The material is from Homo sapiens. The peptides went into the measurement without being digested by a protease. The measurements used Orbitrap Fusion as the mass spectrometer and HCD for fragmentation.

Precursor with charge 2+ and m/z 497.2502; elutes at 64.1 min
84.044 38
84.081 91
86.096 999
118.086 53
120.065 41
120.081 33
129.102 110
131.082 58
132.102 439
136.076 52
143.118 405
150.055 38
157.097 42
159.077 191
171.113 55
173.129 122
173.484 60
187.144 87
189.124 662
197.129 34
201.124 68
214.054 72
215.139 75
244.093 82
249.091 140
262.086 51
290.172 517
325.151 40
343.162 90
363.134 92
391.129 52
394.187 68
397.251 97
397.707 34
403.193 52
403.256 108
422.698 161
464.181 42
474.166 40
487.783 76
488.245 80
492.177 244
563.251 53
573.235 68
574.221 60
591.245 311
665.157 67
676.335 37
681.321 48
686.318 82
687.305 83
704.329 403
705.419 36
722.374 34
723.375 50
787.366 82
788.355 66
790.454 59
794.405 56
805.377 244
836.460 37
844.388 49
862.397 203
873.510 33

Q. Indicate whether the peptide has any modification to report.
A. Yes, this peptide carries oxidation on M2.

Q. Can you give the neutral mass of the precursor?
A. That works out to 992.486 Da: (m/z − 1.00728) × 2.

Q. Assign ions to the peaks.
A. {"Imm-E-H2O": 84.044, "Imm-L/I": 86.096, "int. TG-CO": 131.082, "y1": 132.102, "int. TG": 159.077, "y2-H2O": 171.113, "int. IT-CO": 187.144, "y2": 189.124, "int. IT-H2O": 197.129, "int. IT": 215.139, "int. NE": 244.093, "b2": 249.091, "int. M[Oxidation]N": 262.086, "y3": 290.172, "int. NEV-H2O": 325.151, "int. NEV": 343.162, "b3": 363.134, "int. M[Oxidation]NE": 391.129, "y4": 403.256, "a4": 464.181, "b4-H2O": 474.166, "precursor-H2O(2+)": 488.245, "b4": 492.177, "a5": 563.251, "b5-H2O": 573.235, "b5-NH3": 574.221, "b5": 591.245, "a6": 676.335, "b6-H2O": 686.318, "b6-NH3": 687.305, "b6": 704.329, "b7-H2O": 787.366, "b7-NH3": 788.355, "b7": 805.377, "b8-H2O": 844.388, "b8": 862.397}

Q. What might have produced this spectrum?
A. TM[Oxidation]NEVITGI
Est. probability: 99%
Other candidates: n/a

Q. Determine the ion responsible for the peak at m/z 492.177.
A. The ion b4 accounts for m/z 492.177: the first 4 residues (TMNE), charge 1+.

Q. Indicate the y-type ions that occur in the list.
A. y1, y2, y3 and y4.

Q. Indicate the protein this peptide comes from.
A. ATP-binding cassette sub-family C member 4 (ABCC4, O15439), residues 275 to 283.